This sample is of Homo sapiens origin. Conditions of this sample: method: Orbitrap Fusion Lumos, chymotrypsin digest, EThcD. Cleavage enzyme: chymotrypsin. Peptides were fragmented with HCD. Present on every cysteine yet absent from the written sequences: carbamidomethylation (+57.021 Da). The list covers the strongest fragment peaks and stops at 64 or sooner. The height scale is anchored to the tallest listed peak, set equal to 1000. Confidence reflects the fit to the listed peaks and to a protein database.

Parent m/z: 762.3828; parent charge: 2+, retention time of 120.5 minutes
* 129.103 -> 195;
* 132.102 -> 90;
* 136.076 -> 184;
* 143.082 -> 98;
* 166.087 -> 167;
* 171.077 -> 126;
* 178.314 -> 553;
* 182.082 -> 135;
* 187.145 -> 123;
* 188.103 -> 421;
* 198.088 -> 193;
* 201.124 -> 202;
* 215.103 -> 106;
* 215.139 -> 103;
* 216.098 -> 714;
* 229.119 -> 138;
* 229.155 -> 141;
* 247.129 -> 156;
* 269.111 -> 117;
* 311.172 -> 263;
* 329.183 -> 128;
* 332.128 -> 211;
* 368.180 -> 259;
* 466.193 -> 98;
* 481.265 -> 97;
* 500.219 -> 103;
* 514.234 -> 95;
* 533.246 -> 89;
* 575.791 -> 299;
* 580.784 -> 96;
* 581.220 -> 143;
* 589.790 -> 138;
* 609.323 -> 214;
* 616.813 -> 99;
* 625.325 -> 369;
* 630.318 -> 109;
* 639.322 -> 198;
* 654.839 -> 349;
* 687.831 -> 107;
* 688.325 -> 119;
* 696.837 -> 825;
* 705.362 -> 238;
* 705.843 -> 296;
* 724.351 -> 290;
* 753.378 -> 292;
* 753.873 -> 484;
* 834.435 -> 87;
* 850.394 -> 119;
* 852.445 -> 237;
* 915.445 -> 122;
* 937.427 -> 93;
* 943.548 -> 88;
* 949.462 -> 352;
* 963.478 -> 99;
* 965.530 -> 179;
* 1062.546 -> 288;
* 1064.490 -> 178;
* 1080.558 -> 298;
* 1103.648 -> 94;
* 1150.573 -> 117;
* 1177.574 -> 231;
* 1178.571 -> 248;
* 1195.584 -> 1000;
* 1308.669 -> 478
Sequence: unknown
Measured neutral mass: 1522.751 Da